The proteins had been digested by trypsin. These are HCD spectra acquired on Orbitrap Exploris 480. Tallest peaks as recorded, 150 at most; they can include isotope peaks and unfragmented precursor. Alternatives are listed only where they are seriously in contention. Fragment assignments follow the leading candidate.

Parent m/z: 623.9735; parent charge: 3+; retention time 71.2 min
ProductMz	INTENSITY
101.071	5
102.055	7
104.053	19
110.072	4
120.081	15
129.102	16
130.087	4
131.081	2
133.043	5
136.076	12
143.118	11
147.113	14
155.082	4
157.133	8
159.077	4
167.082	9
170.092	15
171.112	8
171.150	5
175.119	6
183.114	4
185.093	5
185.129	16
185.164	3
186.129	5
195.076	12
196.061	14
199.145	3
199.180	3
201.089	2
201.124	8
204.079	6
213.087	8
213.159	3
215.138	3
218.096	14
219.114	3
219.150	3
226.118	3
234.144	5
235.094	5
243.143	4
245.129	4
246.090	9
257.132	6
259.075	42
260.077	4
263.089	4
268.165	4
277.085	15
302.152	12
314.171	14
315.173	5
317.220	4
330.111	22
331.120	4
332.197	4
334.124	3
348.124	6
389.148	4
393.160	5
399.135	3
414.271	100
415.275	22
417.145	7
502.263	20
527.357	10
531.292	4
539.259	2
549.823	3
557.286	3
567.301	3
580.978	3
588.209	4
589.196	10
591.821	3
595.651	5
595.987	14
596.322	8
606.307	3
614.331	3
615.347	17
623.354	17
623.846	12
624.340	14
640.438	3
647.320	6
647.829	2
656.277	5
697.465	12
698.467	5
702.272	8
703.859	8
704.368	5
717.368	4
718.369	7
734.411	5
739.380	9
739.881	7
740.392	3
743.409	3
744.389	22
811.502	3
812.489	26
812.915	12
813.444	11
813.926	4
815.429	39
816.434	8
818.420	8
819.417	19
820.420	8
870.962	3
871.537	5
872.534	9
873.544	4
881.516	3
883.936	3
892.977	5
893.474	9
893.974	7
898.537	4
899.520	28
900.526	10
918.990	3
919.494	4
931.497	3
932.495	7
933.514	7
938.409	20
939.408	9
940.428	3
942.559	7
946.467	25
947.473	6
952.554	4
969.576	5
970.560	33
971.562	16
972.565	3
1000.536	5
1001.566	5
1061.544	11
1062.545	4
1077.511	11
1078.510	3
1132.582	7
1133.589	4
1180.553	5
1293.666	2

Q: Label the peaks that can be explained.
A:
- y1 +K, 147.113
- y2 +S, 234.144
- y8, 938.409
- y10 +NK, 1180.553
- y11++ +L, 647.320
- y12++ +L, 703.859
- y13++ +A, 739.380
- y14++ +F, 812.915
- b2 +NM, 246.090
- b3 +F, 393.160
- b8, 932.495
- y1-H2O, 129.102
- y1-NH3, 130.087
- a2, 218.096
- immonium E, 102.055
- immonium M, 104.053
- immonium F, 120.081
- immonium Y, 136.076
- y13++ 13C, 739.881
- y8 13C, 939.408

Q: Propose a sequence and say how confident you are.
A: NMFALLNKPGYEEESK (very high, 99%)
Probably mixed in: IAEITWEQVR/2 at m/z 622.84, with y1 175.119, b2 185.129, b3 314.171, y5 717.368, y6 818.420, y7 931.497